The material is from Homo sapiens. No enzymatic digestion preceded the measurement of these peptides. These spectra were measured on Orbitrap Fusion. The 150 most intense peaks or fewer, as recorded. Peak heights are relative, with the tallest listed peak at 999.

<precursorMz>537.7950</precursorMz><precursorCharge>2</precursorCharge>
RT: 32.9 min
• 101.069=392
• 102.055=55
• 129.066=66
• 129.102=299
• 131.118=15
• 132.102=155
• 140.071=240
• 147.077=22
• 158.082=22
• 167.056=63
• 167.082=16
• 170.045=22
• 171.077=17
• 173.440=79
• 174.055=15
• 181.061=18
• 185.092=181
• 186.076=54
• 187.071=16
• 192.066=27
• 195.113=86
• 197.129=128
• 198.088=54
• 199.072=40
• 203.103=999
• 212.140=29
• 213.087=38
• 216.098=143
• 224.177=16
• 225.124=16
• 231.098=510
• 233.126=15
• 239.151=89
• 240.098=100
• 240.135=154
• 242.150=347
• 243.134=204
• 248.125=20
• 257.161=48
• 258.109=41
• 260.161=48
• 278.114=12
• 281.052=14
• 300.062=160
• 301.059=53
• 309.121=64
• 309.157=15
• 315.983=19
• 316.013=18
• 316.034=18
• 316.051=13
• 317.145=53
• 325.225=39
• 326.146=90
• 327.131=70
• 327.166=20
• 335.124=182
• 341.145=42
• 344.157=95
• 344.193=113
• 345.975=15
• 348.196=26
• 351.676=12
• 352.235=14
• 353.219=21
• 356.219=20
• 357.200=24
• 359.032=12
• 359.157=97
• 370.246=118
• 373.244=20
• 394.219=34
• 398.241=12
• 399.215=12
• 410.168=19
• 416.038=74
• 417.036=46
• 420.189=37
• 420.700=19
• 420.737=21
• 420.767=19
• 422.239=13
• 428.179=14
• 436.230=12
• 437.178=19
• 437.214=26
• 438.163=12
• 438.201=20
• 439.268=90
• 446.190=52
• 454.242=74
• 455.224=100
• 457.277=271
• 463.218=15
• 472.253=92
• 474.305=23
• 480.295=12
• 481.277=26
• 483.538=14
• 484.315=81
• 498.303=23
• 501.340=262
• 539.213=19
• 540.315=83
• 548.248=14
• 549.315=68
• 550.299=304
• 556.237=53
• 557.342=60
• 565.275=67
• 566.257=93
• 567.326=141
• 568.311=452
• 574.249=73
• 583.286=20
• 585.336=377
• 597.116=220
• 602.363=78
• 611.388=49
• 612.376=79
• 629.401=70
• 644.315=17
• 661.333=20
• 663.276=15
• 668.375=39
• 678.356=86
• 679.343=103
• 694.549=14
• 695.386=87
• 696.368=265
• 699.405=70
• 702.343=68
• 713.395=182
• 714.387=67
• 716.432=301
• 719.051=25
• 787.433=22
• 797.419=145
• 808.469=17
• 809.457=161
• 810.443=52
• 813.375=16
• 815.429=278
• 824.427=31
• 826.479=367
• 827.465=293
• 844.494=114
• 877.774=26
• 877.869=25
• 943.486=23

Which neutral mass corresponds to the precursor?
1073.575 Da, found by subtracting 1.00728 from the m/z and multiplying the difference by 2.

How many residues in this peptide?
Residues: 9.

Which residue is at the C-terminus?
That is leucine or isoleucine (L/I).

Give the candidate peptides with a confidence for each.
TEQSQKLQI - very high

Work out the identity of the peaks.
y1 (132.102), y2 (260.161), y3 (373.244), y4 (501.340), y5 (629.401), y6 (716.432), y7 (844.494), b2 (231.098), b3 (359.157), b4 (446.190), b5 (574.249), b6 (702.343), b6²⁺ (351.676), b7 (815.429), b8 (943.486), y2-H2O (242.150), y2-NH3 (243.134), y3-NH3 (356.219), y4-NH3 (484.315), y5-NH3 (612.376), y6-NH3 (699.405), y7-H2O (826.479), y7-NH3 (827.465), b2-H2O (213.087), b3-H2O (341.145), b4-H2O (428.179), b5-H2O (556.237), b7-H2O (797.419), b7-H2O²⁺ (399.215), a2 (203.103), a7 (787.433), int. QSQ-H2O (326.146), int. QSQ (344.157), int. SQK (344.193), int. QKL (370.246), int. SQKL (457.277), int. QSQK (472.253), int. QKLQ (498.303), immonium E (102.055)

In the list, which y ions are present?
y1, y2, y3, y4, y5, y6 and y7.

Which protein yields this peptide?
A-kinase anchor protein 9 (AKAP9, Q99996), residues 232 to 240.